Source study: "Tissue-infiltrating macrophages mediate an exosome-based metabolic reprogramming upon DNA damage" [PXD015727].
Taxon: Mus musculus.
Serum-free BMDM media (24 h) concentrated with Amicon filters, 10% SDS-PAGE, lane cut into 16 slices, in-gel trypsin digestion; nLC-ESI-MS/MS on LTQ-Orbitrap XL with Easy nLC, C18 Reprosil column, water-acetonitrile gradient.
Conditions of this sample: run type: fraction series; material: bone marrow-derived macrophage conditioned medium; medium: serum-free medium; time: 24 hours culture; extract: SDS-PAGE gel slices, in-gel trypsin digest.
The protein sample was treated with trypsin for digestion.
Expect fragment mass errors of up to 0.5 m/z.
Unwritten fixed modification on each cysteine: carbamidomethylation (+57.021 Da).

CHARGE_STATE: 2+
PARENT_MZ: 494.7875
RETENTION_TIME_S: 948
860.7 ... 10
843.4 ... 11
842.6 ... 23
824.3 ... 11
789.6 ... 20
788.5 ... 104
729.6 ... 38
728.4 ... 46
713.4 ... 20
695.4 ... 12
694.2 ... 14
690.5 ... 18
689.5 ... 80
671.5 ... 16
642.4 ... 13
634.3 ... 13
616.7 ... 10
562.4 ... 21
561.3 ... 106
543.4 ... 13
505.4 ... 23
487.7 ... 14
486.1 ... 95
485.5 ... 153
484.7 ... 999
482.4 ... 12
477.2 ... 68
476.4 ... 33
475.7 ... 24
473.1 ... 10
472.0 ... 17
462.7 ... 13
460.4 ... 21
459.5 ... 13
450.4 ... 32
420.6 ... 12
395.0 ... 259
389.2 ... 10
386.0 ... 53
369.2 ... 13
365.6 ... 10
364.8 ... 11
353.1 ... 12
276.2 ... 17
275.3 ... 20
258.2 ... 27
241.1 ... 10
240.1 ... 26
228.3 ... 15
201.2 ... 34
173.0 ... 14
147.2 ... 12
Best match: AEVKTAIEK (confidence 99%)
Theoretical neutral mass: 987.5601 Da
Precursor error: +0.4 ppm
Matched intensity: 33%
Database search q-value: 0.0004
Source protein: Neutrophil collagenase (Mmp8, O70138)
Organism: Mus musculus
Peak assignments: b2+ 201.2, y2-H2O+ 258.2, y7-H2O++ 386.0, y7++ 395.0, y8-H2O++ 450.4, y4+ 460.4, p-H2O++ 486.1, y5+ 561.3, y5+ isotope 562.4, y6+ 689.5, y6+ isotope 690.5, y7+ 788.5, y7+ isotope 789.6, b8+ 842.6